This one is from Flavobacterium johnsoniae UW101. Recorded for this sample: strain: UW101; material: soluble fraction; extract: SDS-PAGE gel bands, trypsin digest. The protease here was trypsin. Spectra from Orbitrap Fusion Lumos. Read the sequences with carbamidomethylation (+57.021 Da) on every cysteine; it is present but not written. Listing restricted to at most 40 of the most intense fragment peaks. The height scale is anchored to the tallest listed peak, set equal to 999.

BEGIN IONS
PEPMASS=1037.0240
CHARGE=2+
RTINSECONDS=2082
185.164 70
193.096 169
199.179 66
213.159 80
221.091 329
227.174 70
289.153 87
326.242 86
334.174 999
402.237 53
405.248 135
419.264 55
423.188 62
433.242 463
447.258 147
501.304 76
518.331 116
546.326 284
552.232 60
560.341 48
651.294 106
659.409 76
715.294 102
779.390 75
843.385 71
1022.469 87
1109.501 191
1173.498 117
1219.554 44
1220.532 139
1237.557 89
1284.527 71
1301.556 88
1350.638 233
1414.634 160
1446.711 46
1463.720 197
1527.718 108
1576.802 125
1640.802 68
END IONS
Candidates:
1. GYLVIILQSNEKYEM[Oxidation]EK 99%
Modifications: oxidation on M15
Theoretical neutral mass: 2072.0500 Da
From protein: Transcriptional regulator, LacI family (Fjoh_1259, A5FKI5)
Residues: 91-107
Measured neutral mass: 2072.033 Da
Order not fixed by the main ion series: G1-Y2, S9-E11, M15-K17
Assignments: [(423.188, "y3+"), (552.232, "y4+"), (715.294, "y5+"), (843.385, "y6+"), (1173.498, "y9+"), (1301.556, "y10+"), (1414.634, "y11+"), (1527.718, "y12+"), (1640.802, "y13+"), (221.091, "b2+"), (334.174, "b3+"), (433.242, "b4+"), (546.326, "b5+"), (659.409, "b6+"), (651.294, "y5-CH4SO+"), (779.390, "y6-CH4SO+"), (1022.469, "y8-CH4SO+"), (1109.501, "y9-CH4SO+"), (1237.557, "y10-CH4SO+"), (1284.527, "y10-NH3+"), (1350.638, "y11-CH4SO+"), (1463.720, "y12-CH4SO+"), (1576.802, "y13-CH4SO+"), (193.096, "a2+"), (405.248, "a4+"), (518.331, "a5+"), (185.164, "internal LV-CO"), (199.179, "internal II-CO"), (213.159, "internal LV"), (227.174, "internal II"), (326.242, "internal LVI")]